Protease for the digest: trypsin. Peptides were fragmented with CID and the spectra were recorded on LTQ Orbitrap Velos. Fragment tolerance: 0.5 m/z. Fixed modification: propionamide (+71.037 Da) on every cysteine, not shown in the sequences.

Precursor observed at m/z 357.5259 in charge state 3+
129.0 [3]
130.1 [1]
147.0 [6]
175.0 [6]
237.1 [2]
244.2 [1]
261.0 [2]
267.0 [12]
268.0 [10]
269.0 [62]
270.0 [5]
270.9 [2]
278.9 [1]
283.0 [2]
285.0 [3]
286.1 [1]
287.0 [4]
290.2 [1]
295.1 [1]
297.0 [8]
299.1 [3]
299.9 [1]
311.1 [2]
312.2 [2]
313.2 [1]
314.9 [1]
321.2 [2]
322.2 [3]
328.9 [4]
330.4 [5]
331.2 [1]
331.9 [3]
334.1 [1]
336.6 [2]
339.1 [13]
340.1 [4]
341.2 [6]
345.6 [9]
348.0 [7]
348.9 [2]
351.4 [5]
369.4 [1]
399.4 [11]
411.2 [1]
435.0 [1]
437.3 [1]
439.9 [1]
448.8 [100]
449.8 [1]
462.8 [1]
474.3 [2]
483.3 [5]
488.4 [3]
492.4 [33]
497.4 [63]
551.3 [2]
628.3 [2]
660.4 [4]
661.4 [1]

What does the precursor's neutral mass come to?
By the relation M = (m/z − 1.00728) × 3, M is 1069.556 Da.

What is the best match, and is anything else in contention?
1. SSVHWDLVK, 99%

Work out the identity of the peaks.
mz,ion
448.8,y7++
492.4,y8++
399.4,y6++
175.0,b2
341.2,y3-H2O
660.4,y5
299.1,b5++
474.3,y4
661.4,y5 iso1